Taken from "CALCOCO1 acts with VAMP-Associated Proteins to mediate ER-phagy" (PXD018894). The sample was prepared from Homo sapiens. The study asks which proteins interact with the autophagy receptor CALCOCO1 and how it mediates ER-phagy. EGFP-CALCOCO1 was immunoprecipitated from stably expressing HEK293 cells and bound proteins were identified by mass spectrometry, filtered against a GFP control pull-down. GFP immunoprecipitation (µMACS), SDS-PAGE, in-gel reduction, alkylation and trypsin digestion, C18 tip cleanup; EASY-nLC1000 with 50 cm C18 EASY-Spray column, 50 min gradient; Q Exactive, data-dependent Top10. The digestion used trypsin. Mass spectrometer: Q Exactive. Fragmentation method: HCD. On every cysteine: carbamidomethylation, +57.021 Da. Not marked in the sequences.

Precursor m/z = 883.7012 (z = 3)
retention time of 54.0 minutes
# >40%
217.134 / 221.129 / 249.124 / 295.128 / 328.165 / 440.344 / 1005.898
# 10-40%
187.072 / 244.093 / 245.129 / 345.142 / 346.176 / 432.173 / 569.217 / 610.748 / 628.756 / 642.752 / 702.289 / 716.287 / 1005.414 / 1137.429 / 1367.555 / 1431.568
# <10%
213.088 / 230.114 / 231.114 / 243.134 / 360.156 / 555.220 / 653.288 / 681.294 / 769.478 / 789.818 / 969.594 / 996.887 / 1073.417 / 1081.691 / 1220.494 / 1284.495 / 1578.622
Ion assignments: 295.128 is y(2) +FE; 187.072 is b(2) +DA; 1137.429 is b(10); 569.217 is b(10)++; 1284.495 is b(11) +F; 642.752 is b(11)++; 1431.568 is b(12) +F; 716.287 is b(12)++; 1578.622 is b(13) +F; 789.818 is b(13)++; 1005.414 is b(17)++; 1220.494 is b(11)-CH4SO; 996.887 is b(17)-NH3++; 328.165 is int. PFT-H2O; 345.142 is int. TQD; 346.176 is int. PFT; 360.156 is int. DPF; 432.173 is int. STQD
Best hit: DALEDHM[Oxidation]DGHFFFSTQDPFTFE, 0.90
Calculated monoisotopic mass: 2648.0802 Da
Precursor error: +0.6 ppm
Share of listed intensity explained: 47%
Backbone bonds with an ion: 7 of 21
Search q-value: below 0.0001
Protein: Calcium-binding and coiled-coil domain-containing protein 1 (CALCOCO1, Q9P1Z2)
Location: 670-691
Residues whose order the peaks leave open: D1-A2, L3-H10, S14-D17, P18-T20, F21-E22